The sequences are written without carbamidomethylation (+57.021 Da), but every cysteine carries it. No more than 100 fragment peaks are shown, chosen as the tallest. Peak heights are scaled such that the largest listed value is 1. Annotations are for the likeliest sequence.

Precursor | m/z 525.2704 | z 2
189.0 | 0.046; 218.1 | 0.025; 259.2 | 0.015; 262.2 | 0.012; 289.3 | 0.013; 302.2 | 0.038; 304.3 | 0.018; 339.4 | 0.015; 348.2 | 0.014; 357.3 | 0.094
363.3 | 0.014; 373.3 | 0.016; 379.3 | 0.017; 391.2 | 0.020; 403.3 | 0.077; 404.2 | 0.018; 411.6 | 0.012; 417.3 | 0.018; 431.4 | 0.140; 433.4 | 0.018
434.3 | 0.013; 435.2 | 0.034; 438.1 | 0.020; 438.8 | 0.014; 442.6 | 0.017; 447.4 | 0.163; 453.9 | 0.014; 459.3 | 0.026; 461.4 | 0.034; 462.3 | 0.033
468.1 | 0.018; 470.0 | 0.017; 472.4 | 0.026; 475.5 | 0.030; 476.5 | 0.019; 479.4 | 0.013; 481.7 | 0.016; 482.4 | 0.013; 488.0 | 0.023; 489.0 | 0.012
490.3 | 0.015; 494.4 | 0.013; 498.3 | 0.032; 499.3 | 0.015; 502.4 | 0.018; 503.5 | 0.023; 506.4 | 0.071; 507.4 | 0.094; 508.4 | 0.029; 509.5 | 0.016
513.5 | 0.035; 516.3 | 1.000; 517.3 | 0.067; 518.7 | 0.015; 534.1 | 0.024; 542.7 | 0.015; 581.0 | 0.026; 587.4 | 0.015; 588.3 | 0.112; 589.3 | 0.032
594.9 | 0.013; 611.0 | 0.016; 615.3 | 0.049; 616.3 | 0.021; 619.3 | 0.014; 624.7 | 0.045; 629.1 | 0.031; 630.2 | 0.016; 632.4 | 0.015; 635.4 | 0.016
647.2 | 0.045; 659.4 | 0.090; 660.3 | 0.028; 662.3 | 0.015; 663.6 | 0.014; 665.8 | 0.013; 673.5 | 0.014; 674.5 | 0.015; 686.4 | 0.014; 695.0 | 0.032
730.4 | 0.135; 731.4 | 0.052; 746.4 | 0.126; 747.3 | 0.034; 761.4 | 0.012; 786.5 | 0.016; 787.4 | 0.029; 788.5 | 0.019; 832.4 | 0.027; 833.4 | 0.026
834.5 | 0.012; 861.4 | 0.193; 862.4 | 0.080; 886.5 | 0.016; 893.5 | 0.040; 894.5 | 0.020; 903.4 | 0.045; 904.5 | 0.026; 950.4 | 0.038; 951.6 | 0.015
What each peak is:
ion	m/z
y2	218.1
y4	403.3
y6	615.3
y7	730.4
y8	861.4
y8(2+)	431.4
b2	189.0
b4	435.2
b5	534.1
b6	647.2
b8	832.4
b9	903.4
b3-H2O	302.2
y4 M+1	404.2
y6 M+1	616.3
y7 M+1	731.4
y8 M+1	862.4
b9 M+1	904.5
Top candidate: STMDVINAAK (99%)
Modified residues: none | Molecular formula: C43H76N12O16S | Calculated mass: 1048.5223 Da | Mass error: +3.8 ppm | Share of listed intensity explained: 25% | Bonds covered: 7 of 9 | Measured neutral mass: 1048.526 Da

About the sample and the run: Derived from Magallana gigas. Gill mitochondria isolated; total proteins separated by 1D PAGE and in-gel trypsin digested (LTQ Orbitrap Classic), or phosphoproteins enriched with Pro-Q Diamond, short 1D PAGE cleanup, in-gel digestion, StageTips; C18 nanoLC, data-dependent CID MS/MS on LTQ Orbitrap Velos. Cleaved with trypsin. Low-resolution MS/MS; allow 0.5 m/z on fragment masses.